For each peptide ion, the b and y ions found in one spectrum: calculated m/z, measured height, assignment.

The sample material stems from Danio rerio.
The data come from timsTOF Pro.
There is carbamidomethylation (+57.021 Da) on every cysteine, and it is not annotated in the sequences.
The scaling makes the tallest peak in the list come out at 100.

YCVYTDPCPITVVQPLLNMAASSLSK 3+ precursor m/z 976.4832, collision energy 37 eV
324.101 [71] <b2+> | 423.170 [55] <b3+> | 434.261 [30] <y4+>
567.813 [37] <y11++> | 586.233 [49] <b4+> | 592.330 [100] <y6+>
616.339 [85] <y12++> | 663.367 [51] <y7+> | 680.369 [32] <y13++>
687.281 [29] <b5+> | 729.903 [29] <y14++> | 794.408 [41] <y8+>
802.308 [27] <b6+> | 908.451 [56] <y9+> | 935.029 [49] <y18++>
1021.535 [14] <y10+> | 1059.391 [26] <b8+> | 1231.672 [12] <y12+>
1253.140 [14] <y23++> | 1370.576 [14] <b11+> | 1458.798 [15] <y14+>
1568.712 [40] <b13+>

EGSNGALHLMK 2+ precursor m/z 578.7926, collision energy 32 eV
278.153 [33] <y2+> | 391.237 [71] <y3+> | 445.168 [19] <b5+>
516.205 [24] <b6+> | 528.296 [77] <y4+> | 629.289 [9] <b7+>
641.380 [36] <y5+> | 712.417 [39] <y6+> | 766.348 [32] <b8+>
769.439 [100] <y7+> | 879.432 [24] <b9+> | 883.482 [24] <y8+>
970.514 [11] <y9+> | 1027.535 [12] <y10+>

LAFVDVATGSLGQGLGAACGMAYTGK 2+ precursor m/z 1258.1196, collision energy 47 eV
305.182 [45] <y3+> | 332.197 [42] <b3+> | 468.245 [49] <y4+>
539.282 [83] <y5+> | 546.292 [100] <b5+> | 645.361 [69] <b6+>
670.323 [34] <y6+> | 716.398 [70] <b7+> | 727.344 [90] <y7+>
817.445 [54] <b8+> | 874.467 [22] <b9+> | 887.375 [62] <y8+>
958.412 [57] <y9+> | 961.499 [21] <b10+> | 1029.449 [13] <y10+>
1074.583 [26] <b11+> | 1086.471 [64] <y11+> | 1131.604 [20] <b12+>
1199.555 [10] <y12+> | 1256.576 [9] <y13+> | 1259.663 [77] <b13+>
1384.635 [13] <y14+> | 1429.769 [18] <b15+> | 1441.656 [47] <y15+>
1557.827 [22] <b17+>

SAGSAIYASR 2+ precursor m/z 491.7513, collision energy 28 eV
216.098 [15] <b3+> | 333.188 [73] <y3+> | 374.167 [33] <b5+>
496.251 [61] <y4+> | 609.336 [100] <y5+> | 680.373 [66] <y6+>
767.405 [60] <y7+> | 824.426 [64] <y8+> | 895.463 [16] <y9+>

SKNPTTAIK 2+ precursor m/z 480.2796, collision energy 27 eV
216.134 [13] <b2+> | 330.177 [52] <b3+> | 331.234 [14] <y3+>
427.230 [16] <b4+> | 432.282 [18] <y4+> | 528.278 [20] <b5+>
533.329 [20] <y5+> | 629.325 [5] <b6+> | 630.382 [100] <y6+>
700.362 [13] <b7+> | 744.425 [80] <y7+> | 813.446 [5] <b8+>
872.520 [5] <y8+>

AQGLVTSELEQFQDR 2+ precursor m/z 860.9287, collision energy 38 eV
200.103 [94] <b2+> | 257.124 [85] <b3+> | 290.146 [32] <y2+>
370.208 [64] <b4+> | 418.204 [51] <y3+> | 469.277 [54] <b5+>
565.273 [66] <y4+> | 570.325 [100] <b6+> | 657.357 [68] <b7+>
693.331 [22] <y5+> | 786.399 [38] <b8+> | 822.374 [9] <y6+>
899.483 [11] <b9+> | 935.458 [22] <y7+> | 1028.526 [10] <b10+>
1064.501 [38] <y8+> | 1151.533 [41] <y9+> | 1252.580 [25] <y10+>
1351.649 [29] <y11+> | 1464.733 [20] <y12+> | 1521.754 [25] <y13+>
1546.738 [9] <b14+>

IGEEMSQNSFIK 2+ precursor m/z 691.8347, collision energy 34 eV
260.197 [10] <y2+> | 300.155 [70] <b3+> | 407.265 [40] <y3+>
429.198 [16] <b4+> | 494.297 [31] <y4+> | 560.238 [22] <b5+>
608.340 [65] <y5+> | 647.271 [28] <b6+> | 736.399 [95] <y6+>
775.329 [24] <b7+> | 823.431 [100] <y7+> | 889.372 [8] <b8+>
954.471 [34] <y8+> | 976.404 [8] <b9+> | 1083.514 [25] <y9+>
1123.472 [9] <b10+> | 1212.557 [7] <y10+> | 1269.578 [20] <y11+>

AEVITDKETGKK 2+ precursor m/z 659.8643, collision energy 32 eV
300.155 [80] <b3+> | 332.229 [14] <y3+> | 413.239 [31] <b4+>
433.277 [69] <y4+> | 514.287 [73] <b5+> | 562.320 [62] <y5+>
629.314 [100] <b6+> | 690.414 [85] <y6+> | 805.441 [44] <y7+>
886.452 [46] <b8+> | 906.489 [61] <y8+> | 987.499 [52] <b9+>
1019.573 [69] <y9+> | 1044.521 [13] <b10+> | 1118.642 [49] <y10+>
1172.616 [13] <b11+>

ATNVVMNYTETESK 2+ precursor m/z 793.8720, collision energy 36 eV
234.145 [49] <y2+> | 287.135 [40] <b3+> | 363.187 [26] <y3+>
386.203 [58] <b4+> | 464.235 [25] <y4+> | 485.272 [100] <b5+>
593.278 [13] <y5+> | 616.312 [11] <b6+> | 694.325 [34] <y6+>
730.355 [29] <b7+> | 857.389 [66] <y7+> | 893.419 [6] <b8+>
971.432 [27] <y8+> | 1102.472 [22] <y9+> | 1123.509 [21] <b10+>
1201.541 [28] <y10+> | 1224.557 [16] <b11+> | 1300.609 [6] <y11+>
1414.652 [6] <y12+>